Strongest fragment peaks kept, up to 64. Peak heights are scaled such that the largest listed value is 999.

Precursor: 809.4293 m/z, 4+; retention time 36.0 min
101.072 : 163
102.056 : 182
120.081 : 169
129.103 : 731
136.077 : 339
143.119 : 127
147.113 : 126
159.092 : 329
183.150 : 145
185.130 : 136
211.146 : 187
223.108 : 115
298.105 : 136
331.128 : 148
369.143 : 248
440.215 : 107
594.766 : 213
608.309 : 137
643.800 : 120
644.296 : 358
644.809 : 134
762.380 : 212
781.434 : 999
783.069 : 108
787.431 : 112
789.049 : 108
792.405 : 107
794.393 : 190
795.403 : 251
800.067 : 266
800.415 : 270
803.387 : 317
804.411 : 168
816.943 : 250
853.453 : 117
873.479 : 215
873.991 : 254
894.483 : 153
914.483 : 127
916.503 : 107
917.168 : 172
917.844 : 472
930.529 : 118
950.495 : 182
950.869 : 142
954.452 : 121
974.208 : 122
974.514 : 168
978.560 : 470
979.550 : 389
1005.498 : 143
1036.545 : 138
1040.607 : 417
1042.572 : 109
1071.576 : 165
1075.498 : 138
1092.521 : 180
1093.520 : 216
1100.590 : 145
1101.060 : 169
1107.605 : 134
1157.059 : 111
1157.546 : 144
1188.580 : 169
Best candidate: EGEAVSAYSKAWPLLAPTWHPPISEELKK
Probability: 90%
Lower-ranked matches: none in contention
PTMs: none
Error: +3.7 ppm
Bonds covered: 9 of 28
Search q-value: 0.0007
Neutral mass: 3233.688 Da
Fragment annotation: a_1 = 102.056 | y_1-H2O = 129.103 | imm. Y = 136.077 | y_1 = 147.113 | imm. W = 159.092 | b_3-H2O = 298.105 | b_4-H2O = 369.143 | b_7 = 644.296 | y_13++ = 781.434 | y_14++ = 816.943 | y_15++ = 873.479 | y_24+++ = 917.168 | y_17++ = 978.560 | y_9 = 1040.607 | y_18++ = 1071.576 | b_11-H2O = 1075.498 | b_11 = 1093.520

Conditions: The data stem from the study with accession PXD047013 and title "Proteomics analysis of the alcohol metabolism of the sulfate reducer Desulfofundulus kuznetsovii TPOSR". The biological material was derived from Desulfofundulus sp. TPOSR. Sample conditions: strain: TPOSR (DSM 110707); genome: GCF_011393055.1; material: cells; treatment: lactate (20 mM) as electron donor; time: mid-exponential phase. Protease for the digest: trypsin. Spectra were acquired by HCD fragmentation; the instrument was Orbitrap Exploris 480.